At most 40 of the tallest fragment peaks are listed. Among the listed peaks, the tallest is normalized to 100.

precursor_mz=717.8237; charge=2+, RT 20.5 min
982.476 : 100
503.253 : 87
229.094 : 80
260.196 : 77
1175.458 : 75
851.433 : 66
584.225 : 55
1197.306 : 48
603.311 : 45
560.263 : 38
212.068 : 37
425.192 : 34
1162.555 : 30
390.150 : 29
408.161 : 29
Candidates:
- NNSHMTFNNDIK	confident
Modified residues: none; Molecular formula: C59H91N19O21S; Explained intensity: 72%
Assigned peaks: 260.20 y2; 603.31 y5; 851.43 y7; 982.48 y8; 560.26 y9²⁺; 229.09 b2; 584.23 b5; 1175.46 b10; 212.07 b2-NH3; 408.16 b7-NH3²⁺

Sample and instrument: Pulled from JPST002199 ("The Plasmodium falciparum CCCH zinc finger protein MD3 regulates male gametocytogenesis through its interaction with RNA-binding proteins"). Recorded for this sample: organism: Plasmodium falciparum. The digesting enzyme was trypsin. Fragmentation used: HCD.